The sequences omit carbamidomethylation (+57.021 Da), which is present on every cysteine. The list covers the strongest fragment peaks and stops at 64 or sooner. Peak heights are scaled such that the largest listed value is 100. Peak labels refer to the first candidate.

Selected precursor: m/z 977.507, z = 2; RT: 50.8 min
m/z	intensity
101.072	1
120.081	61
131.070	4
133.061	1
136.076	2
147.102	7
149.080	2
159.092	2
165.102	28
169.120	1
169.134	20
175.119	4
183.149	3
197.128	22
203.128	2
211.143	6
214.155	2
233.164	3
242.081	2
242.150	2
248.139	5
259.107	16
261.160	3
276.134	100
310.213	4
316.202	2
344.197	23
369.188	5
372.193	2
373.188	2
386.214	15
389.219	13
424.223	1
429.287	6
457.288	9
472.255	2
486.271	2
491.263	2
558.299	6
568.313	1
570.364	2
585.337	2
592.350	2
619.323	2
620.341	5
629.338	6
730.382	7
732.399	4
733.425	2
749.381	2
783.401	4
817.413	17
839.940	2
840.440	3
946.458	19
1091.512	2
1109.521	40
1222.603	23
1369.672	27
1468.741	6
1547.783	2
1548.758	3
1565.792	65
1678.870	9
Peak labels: 175.119 is y_1 +R | 386.214 is y_3 +PN | 558.299 is y_5 +TA | 629.338 is y_6 +A | 730.382 is y_7 +T | 817.413 is y_8 +S | 946.458 is y_9 +E | 1109.521 is y_10 +Y | 1222.603 is y_11 +L | 1369.672 is y_12 +F | 1468.741 is y_13 +V | 1565.792 is y_14 +P | 783.401 is y_14^2 | 1678.870 is y_15 +L | 839.940 is y_15^2 | 276.134 is b_2 +FQ | 389.219 is b_3 +L | 486.271 is b_4 +P | 585.337 is b_5 +V | 369.188 is y_3-NH3 | 1091.512 is y_10-H2O | 1547.783 is y_14-H2O | 1548.758 is y_14-NH3 | 259.107 is b_2-NH3 | 372.193 is b_3-NH3 | 568.313 is b_5-NH3 | 248.139 is a_2 | 169.134 is internal-PV-CO | 183.149 is internal-LP-CO | 197.128 is internal-PV | 211.143 is internal-LP | 214.155 is internal-QL-CO | 233.164 is internal-FL-CO | 242.150 is internal-QL | 261.160 is internal-FL | 310.213 is internal-LPV | 344.197 is internal-PVF | 424.223 is internal-FLY | 620.341 is internal-PVFLY | 749.381 is internal-PVFLYE | 101.072 is imm Q | 120.081 is imm F | 136.076 is imm Y | 840.440 is y_15^2 isotope
Top candidate: FQLPVFLYESTATAPNR [0.99]
Mods: none
Monoisotopic mass: 1952.9996 Da
Explained intensity: 87%
Cleavages seen: 13 of 16
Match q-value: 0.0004
Observed mass: 1952.999 Da
Residues whose order the peaks leave open: F1-Q2, T13-A14, P15-N16

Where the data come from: Proteins were subjected to digestion with trypsin. Spectra from Q Exactive HF, fragmentation method HCD.